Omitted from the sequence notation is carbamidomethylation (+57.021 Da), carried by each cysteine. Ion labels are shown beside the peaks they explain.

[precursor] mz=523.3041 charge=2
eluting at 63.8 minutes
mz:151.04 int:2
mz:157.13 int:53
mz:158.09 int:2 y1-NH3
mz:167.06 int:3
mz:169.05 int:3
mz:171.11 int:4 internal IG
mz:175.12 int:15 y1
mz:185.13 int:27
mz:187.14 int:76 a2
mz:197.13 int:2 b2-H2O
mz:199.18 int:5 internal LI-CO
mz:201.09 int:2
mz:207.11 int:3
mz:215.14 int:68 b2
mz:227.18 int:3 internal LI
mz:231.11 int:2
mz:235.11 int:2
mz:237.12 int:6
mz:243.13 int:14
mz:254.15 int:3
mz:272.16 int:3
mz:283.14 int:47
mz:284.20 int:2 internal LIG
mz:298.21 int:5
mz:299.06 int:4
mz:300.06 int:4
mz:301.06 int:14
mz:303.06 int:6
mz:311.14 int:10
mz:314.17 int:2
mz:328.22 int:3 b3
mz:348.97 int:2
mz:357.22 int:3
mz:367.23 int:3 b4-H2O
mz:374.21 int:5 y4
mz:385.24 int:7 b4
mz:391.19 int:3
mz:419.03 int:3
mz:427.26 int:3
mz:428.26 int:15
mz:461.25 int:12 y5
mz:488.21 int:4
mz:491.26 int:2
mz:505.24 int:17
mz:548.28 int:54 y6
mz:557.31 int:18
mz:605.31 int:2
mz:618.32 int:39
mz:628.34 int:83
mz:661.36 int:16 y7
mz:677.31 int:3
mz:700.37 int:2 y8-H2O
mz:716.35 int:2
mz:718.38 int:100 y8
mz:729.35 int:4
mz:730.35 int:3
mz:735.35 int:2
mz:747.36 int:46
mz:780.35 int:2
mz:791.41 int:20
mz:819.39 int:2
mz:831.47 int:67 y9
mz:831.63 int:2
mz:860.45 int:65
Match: TLIGISSGAAR [0.99]
Mods: none; Calculated mass: 1044.5928 Da; Error: +0.8 ppm; Backbone bonds with an ion: 7 of 10; Protein's organism: Aquifex aeolicus; Neutral mass: 1044.594 Da; Order not fixed by the main ion series: T1-L2, G8-A10
Further peaks fit a co-eluting peptide: AILEINSER/2 at m/z 522.79, with b2 (185.13), b3 (298.21), y3 (391.19), b4 (427.26), y4 (505.24), y5 (618.32), y6 (747.36), y7 (860.45)

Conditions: Sample organism: Aquifex aeolicus. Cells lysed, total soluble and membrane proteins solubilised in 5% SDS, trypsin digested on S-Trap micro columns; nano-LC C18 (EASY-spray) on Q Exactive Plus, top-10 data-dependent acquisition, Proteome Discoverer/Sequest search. Experimental condition: strain: VF5; material: cells; medium: SME mineral medium with H2/CO2 and thiosulfate; time: late exponential phase; extract: soluble fraction. The enzyme used for digestion was trypsin. Fragmentation: HCD.